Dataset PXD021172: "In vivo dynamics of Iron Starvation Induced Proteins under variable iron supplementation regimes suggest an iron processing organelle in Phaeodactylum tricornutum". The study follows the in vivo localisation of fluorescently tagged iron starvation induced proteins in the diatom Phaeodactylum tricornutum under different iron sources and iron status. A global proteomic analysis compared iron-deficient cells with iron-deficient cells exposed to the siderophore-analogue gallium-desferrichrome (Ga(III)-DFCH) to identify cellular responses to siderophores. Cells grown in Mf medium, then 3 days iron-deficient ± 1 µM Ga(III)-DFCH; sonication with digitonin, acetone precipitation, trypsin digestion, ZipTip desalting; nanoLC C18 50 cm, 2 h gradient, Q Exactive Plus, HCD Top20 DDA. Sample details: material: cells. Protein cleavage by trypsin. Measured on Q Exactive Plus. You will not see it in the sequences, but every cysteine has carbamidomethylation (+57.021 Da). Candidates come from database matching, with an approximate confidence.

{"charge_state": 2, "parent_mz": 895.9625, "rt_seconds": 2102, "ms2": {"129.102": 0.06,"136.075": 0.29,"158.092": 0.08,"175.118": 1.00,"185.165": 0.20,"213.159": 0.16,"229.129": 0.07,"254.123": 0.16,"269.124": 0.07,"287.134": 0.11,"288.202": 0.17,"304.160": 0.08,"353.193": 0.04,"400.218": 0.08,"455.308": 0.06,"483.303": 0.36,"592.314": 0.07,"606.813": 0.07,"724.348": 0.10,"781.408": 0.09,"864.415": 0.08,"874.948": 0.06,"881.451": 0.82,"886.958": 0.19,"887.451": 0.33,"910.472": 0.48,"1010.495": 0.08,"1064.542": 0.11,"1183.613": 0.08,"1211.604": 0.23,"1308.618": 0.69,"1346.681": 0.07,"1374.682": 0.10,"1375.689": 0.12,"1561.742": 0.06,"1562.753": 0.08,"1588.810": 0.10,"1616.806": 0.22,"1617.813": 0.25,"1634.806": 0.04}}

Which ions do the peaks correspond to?
175.12 y1 +R, 304.16 y2 +E, 881.45 y7, 1010.50 y8 +E, 1308.62 y11 +PSN, 213.16 b2 +IV, 483.30 b4 +NR, 910.47 b8, 1064.54 b10 +PG, 1211.60 b11 +F, 1374.68 b12 +Y, 1616.81 b14 +LE, 158.09 y1-NH3, 287.13 y2-NH3, 400.22 y3-NH3, 864.42 y7-NH3, 724.35 y12-NH3++, 1561.74 y13-NH3, 185.17 a2, 455.31 a4, 1183.61 a11, 1346.68 a12, 1588.81 a14, 886.96 prec-H2O++, 887.45 prec-NH3++, 136.08 Y immonium, 1375.69 b12 isotope, 1562.75 y13-NH3 isotope, 1617.81 b14 isotope

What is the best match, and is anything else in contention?
IVNRPSNEPGFYLER
ID confidence: very strong
Close rivals: none in contention

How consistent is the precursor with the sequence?
We calculate m/z 895.9628, so the error is -0.4 ppm.

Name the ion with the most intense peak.
m/z 175.118 corresponds to y1, i.e. the last residue (R), charge 1+.